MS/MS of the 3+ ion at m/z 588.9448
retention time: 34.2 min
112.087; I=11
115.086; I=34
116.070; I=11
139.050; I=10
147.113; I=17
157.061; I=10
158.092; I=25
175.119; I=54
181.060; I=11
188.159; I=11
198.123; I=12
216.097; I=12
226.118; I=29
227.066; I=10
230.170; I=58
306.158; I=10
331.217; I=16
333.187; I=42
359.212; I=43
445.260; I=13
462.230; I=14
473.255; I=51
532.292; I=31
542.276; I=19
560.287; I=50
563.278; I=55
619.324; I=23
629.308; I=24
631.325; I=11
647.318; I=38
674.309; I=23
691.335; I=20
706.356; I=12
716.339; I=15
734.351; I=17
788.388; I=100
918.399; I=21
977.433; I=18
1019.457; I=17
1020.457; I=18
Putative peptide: [+229.1629]-ENSSSQDPQTEGTR
P(correct): 0.99
Chemical formula: C66[13C]4H114N21[15N]O31
Theoretical neutral mass: 1763.8125 Da
Precursor mass error: +0.0 ppm
Intensity explained: 81%
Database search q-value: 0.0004
Protein match: Poliovirus receptor (PVR, P15151)
Organism: Homo sapiens
Precursor neutral mass: 1763.813 Da
Order not shown by the fragments: Q6-D7, G12-T13
Labelled peaks: 112.087 (immonium R-NH3), 158.092 (y1-NH3), 175.119 (y1), 198.123 (int(PQ-CO)), 216.097 (int(SQ)), 226.118 (int(PQ)), 230.170 (tag ion), 331.217 (a1), 333.187 (y3), 359.212 (b1), 445.260 (a2), 462.230 (y4), 473.255 (b2), 532.292 (a3), 542.276 (b3-H2O), 560.287 (b3), 563.278 (y5), 619.324 (a4), 629.308 (b4-H2O), 647.318 (b4), 674.309 (y6-NH3), 691.335 (y6), 706.356 (a5), 716.339 (b5-H2O), 734.351 (b5), 788.388 (y7), 977.433 (b7)

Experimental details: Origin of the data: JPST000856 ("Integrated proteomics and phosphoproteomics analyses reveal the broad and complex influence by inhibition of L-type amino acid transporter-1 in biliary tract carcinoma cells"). Biological source: Homo sapiens. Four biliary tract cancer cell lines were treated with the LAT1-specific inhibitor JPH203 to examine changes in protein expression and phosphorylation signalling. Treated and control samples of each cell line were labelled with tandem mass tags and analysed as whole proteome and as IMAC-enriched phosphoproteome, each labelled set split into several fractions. Sample details: strain: KKU-100; material: biliary tract cancer cells; extract: whole proteome. Proteolysis was carried out with trypsin. The mass spectrometer was Q Exactive.